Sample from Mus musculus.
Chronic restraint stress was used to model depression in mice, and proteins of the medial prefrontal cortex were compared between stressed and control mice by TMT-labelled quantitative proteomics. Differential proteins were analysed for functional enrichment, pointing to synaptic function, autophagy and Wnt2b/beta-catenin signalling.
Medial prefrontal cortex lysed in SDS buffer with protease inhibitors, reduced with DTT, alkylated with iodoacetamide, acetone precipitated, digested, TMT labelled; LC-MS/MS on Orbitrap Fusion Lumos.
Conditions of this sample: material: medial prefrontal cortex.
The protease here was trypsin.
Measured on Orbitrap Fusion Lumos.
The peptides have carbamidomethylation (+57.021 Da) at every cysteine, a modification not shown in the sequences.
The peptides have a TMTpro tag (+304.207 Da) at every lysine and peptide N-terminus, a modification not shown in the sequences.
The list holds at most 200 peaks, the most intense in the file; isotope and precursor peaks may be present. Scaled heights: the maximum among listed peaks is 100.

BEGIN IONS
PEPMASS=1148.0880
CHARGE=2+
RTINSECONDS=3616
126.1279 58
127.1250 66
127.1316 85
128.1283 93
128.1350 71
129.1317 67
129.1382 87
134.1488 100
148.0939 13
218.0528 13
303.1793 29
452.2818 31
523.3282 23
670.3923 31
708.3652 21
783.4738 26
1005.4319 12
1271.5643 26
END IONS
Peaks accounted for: 303.1793 is y2 +QR | 708.3652 is y5 +YIE | 452.2818 is b1 +F | 523.3282 is b2 +A | 670.3923 is b3 +F | 783.4738 is b4 +L | 126.1279 is reporter ion | 127.1250 is reporter ion | 127.1316 is reporter ion | 128.1283 is reporter ion | 128.1350 is reporter ion | 129.1317 is reporter ion | 129.1382 is reporter ion | 134.1488 is reporter ion
Shortlist:
* FAFLLESTMNEYIEQR - 90%
Mods: only the fixed ones; Elemental formula: C98[13C]7H160N22[15N]2O31S; Calculated mass: 2294.1578 Da; Mass error: +1.6 ppm; Share of listed intensity explained: 93%; Bonds covered: 6 of 15; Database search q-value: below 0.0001